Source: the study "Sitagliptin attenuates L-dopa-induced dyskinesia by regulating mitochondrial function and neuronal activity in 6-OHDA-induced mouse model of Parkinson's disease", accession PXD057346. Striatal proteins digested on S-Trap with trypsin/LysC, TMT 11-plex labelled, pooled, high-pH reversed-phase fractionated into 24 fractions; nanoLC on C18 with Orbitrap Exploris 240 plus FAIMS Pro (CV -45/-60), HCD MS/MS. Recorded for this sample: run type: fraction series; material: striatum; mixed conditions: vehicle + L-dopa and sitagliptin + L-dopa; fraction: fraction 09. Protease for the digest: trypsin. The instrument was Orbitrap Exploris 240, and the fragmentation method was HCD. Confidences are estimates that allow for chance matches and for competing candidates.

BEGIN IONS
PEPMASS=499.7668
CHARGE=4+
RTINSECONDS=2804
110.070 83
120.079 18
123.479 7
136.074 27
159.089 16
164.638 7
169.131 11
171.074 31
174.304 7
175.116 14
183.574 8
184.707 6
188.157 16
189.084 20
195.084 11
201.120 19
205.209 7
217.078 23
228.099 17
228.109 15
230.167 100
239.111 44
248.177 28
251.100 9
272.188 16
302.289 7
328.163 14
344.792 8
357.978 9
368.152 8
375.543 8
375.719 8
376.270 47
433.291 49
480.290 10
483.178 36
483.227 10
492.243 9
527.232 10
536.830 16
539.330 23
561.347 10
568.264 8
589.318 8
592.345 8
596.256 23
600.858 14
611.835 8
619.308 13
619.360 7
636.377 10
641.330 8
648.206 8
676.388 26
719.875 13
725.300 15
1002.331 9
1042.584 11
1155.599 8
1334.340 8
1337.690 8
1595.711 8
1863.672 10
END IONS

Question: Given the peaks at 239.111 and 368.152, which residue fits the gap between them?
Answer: The gap equals 129.041 and corresponds to glutamate (E), which has a residue mass of 129.043.

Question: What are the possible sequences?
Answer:
#1 THEDIEAQIREIQGK[TMT6plex]	0.99

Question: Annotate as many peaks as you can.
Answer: H immonium (110.070), intact tag (230.167), b2 (239.111), b3 (368.152), y1 (376.270), y2 (433.291), y6 2+ (480.290), b4 (483.178), y7 2+ (536.830), y3 (561.347), a5 (568.264), y8-NH3 2+ (592.345), b5 (596.256), y8 2+ (600.858), y9 2+ (636.377), b6 (725.300)

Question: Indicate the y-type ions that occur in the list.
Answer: y1, y2, y3, y6, y7, y8 and y9.